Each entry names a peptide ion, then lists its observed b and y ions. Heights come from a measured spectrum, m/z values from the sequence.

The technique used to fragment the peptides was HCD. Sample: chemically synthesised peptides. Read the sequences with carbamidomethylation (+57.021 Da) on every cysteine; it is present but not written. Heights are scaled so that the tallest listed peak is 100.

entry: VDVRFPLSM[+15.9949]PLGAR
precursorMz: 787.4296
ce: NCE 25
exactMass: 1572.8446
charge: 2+
mz_array: [175.119, 303.178, 470.272, 513.314, 617.341, 630.848, 664.855, 680.382, 827.477, 957.519, 1061.545, 1104.587, 1399.740]
intensity_array: [1, 1, 1, 1, 1, 1, 1, 100, 1, 1, 1, 1, 1]
ann: ["y1", "y3", "b4", "y5", "b5", "y11++", "b12++", "y12++", "b7", "y9", "b9", "y10", "b13"]

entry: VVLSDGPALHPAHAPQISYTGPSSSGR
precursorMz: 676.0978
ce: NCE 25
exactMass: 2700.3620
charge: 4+
mz_array: [136.073, 175.119, 199.144, 295.648, 312.228, 319.172, 324.159, 374.683, 399.260, 406.204, 456.215, 493.237, 499.731, 514.287, 530.951, 539.266, 556.273, 568.646, 590.289, 597.656, 617.303, 620.302, 647.311, 647.849, 668.828, 683.367, 704.347, 711.027, 730.035, 739.398, 748.358, 768.377, 772.876, 795.923, 797.388, 808.395, 835.082, 852.465, 856.921, 868.105, 895.981, 911.422, 925.451, 977.513, 981.993, 998.454, 1056.547, 1066.038, 1094.548, 1111.538, 1336.649]
intensity_array: [4, 1, 65, 10, 8, 1, 4, 5, 2, 2, 2, 3, 1, 2, 1, 1, 1, 1, 18, 1, 1, 1, 25, 1, 18, 2, 3, 2, 11, 3, 18, 8, 1, 2, 34, 1, 100, 3, 7, 5, 2, 6, 5, 1, 1, 9, 1, 1, 1, 2, 2]
ann: ["imm(Y)", "y1", "b2", "y6++", "b3", "y3", "y7++", "y8++", "b4", "y4", "y9++", "y5", "y10++", "b5", "b16+++", "y16+++", "y11++", "b17+++", "y6", "b18+++", "y18+++", "y12++", "y7", "b13++", "y13++", "b14++", "y14++", "y21+++", "y22+++", "b8", "y8", "y23+++", "y15++", "b16++", "y24+++", "y16++", "y25+++", "b17++", "y17++", "y26+++", "b18++", "y9", "y18++", "b19++", "y19++", "y10", "b21++", "y21++", "y22++", "y11", "y13"]

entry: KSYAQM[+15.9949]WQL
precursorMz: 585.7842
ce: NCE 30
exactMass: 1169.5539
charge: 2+
mz_array: [132.102, 216.134, 260.160, 289.650, 363.168, 379.198, 446.240, 450.235, 456.208, 578.293, 593.275, 725.329, 911.408, 1039.467]
intensity_array: [19, 7, 17, 7, 24, 10, 5, 20, 22, 30, 6, 100, 55, 20]
ann: ["y1", "b2", "y2", "b5++", "b6++", "b3", "y3", "b4", "b7++", "b5", "y4", "b6", "b7", "b8"]

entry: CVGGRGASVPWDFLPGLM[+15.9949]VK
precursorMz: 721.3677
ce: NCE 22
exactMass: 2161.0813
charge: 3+
mz_array: [147.113, 260.106, 329.658, 330.691, 373.174, 393.217, 422.708, 471.235, 506.301, 563.322, 564.274, 621.788, 658.309, 659.847, 660.375, 695.322, 709.381, 745.341, 751.864, 773.459, 844.409, 920.527, 923.488, 951.998, 1035.554, 1221.634, 1242.568, 1318.686, 1502.721]
intensity_array: [3, 3, 1, 8, 2, 1, 4, 10, 1, 2, 3, 23, 3, 49, 100, 34, 2, 3, 14, 9, 69, 9, 2, 8, 9, 3, 3, 3, 2]
ann: ["y1", "b2", "b7++", "y6++", "b8++", "y3", "b9++", "b10++", "y4", "y5", "b11++", "b12++", "b7", "y11++", "y6", "b13++", "y12++", "b8", "b14++", "y7", "b9", "y8", "y17++", "y18++", "y9", "y10", "b12", "y11", "b14"]

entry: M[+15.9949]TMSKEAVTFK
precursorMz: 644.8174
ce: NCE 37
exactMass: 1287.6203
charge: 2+
mz_array: [147.113, 249.090, 294.181, 380.131, 395.229, 455.256, 467.163, 494.297, 520.776, 565.334, 571.300, 694.377, 724.300, 795.338, 822.472, 909.504, 995.454, 1040.544, 1141.592]
intensity_array: [100, 95, 72, 21, 63, 15, 11, 23, 13, 29, 12, 47, 13, 15, 28, 53, 6, 38, 13]
ann: ["y1", "b2", "y2", "b3", "y3", "y8++", "b4", "y4", "y9++", "y5", "y10++", "y6", "b6", "b7", "y7", "y8", "b9", "y9", "y10"]

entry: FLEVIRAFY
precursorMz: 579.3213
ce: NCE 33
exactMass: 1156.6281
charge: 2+
mz_array: [182.081, 261.160, 329.150, 379.732, 390.202, 415.250, 489.271, 556.288, 669.372, 758.456, 768.440, 829.493, 897.483, 976.561, 1010.567]
intensity_array: [6, 21, 2, 1, 8, 1, 1, 8, 21, 3, 33, 4, 100, 4, 12]
ann: ["y1", "b2", "y2", "b6++", "b3", "b7++", "b4", "y4", "y5", "b6", "y6", "b7", "y7", "b8", "y8"]

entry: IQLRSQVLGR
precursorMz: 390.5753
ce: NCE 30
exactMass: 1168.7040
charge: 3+
mz_array: [175.119, 232.140, 242.150, 345.224, 408.246, 444.293, 464.788, 528.817, 572.352, 659.383, 726.426, 825.494]
intensity_array: [6, 5, 5, 9, 6, 4, 75, 100, 2, 8, 2, 2]
ann: ["y1", "y2", "b2", "y3", "y7++", "y4", "y8++", "y9++", "y5", "y6", "b6", "b7"]

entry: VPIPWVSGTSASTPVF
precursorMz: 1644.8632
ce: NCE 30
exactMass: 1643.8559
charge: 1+
mz_array: [197.128, 362.207, 407.265, 463.255, 593.345, 692.413, 779.445, 836.466, 937.514, 1024.546, 1095.583, 1182.615, 1283.663, 1335.658, 1479.784]
intensity_array: [45, 75, 25, 19, 100, 97, 31, 18, 33, 21, 49, 35, 49, 68, 19]
ann: ["b2", "y3", "b4", "y4", "b5", "b6", "b7", "b8", "b9", "b10", "b11", "b12", "b13", "y13", "b15"]

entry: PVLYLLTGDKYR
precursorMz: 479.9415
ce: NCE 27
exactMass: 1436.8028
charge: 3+
mz_array: [175.119, 197.128, 310.213, 370.190, 426.732, 466.277, 473.276, 483.274, 564.806, 586.360, 621.348, 638.326, 670.882, 739.373, 852.457, 965.541]
intensity_array: [8, 28, 11, 17, 7, 15, 14, 23, 32, 11, 100, 19, 41, 34, 23, 16]
ann: ["y1", "b2", "b3", "y6++", "y7++", "y3", "b4", "y8++", "y9++", "b5", "y10++", "y5", "y11++", "y6", "y7", "y8"]

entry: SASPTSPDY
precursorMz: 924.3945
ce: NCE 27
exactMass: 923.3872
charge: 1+
mz_array: [159.076, 182.081, 246.108, 297.108, 343.161, 394.161, 444.209, 481.193, 531.241, 582.241, 628.294, 679.293, 743.321, 766.325, 837.362]
intensity_array: [1, 1, 4, 7, 3, 100, 7, 42, 29, 1, 2, 74, 2, 21, 1]
ann: ["b2", "y1", "b3", "y2", "b4", "y3", "b5", "y4", "b6", "y5", "b7", "y6", "b8", "y7", "y8"]

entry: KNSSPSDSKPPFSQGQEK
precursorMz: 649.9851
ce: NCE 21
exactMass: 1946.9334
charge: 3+
mz_array: [147.113, 243.145, 330.177, 417.209, 466.228, 509.254, 514.754, 573.301, 616.817, 636.815, 676.326, 716.321, 744.360, 766.373, 803.353, 809.889, 836.900, 853.405, 901.421, 910.427, 920.447, 931.448, 1017.500]
intensity_array: [2, 3, 2, 6, 8, 100, 9, 3, 41, 2, 2, 27, 1, 15, 10, 2, 2, 12, 8, 42, 7, 34, 22]
ann: ["y1", "b2", "b3", "b4", "b9++", "y9++", "b10++", "y10++", "y11++", "b12++", "y6", "b7", "b14++", "y14++", "b8", "y15++", "b16++", "y16++", "b17++", "y17++", "y8", "b9", "y9"]

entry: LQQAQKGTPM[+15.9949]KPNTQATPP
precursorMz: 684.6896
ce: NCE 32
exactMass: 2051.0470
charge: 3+
mz_array: [116.071, 213.123, 242.150, 314.171, 370.208, 441.246, 569.304, 614.314, 614.329, 697.399, 719.877, 742.382, 754.421, 825.410, 855.468, 869.949, 920.473, 1099.556, 1100.541, 1227.651]
intensity_array: [7, 100, 10, 2, 4, 3, 2, 2, 2, 1, 1, 1, 1, 1, 8, 2, 3, 1, 1, 1]
ann: ["y1", "y2", "b2", "y3", "b3", "b4", "b5", "y6", "b11++", "b6", "b13++", "y14++", "b7", "y8", "b8", "b16++", "b17++", "b10", "y10", "b11"]

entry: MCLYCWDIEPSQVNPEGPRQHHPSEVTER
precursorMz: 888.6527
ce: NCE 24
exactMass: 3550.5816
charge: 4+
mz_array: [175.119, 292.078, 405.162, 409.206, 504.278, 568.226, 585.956, 623.970, 728.256, 761.040, 765.382, 804.055, 817.405, 841.749, 878.430, 880.092, 914.336, 935.451, 942.118, 984.985, 995.462, 1029.363, 1049.015, 1049.801, 1049.816, 1087.511, 1092.531, 1141.057, 1205.578]
intensity_array: [7, 69, 74, 8, 6, 20, 13, 10, 12, 100, 12, 36, 27, 15, 39, 58, 9, 33, 44, 17, 40, 19, 11, 39, 39, 29, 9, 72, 19]
ann: ["y1", "b2", "b3", "y7++", "y4", "b4", "y15+++", "y16+++", "b5", "y20+++", "y13++", "y21+++", "y7", "y22+++", "y15++", "y23+++", "b6", "y16++", "y24+++", "y17++", "y25+++", "b7", "y18++", "b26+++", "y26+++", "y27+++", "y19++", "y20++", "y21++"]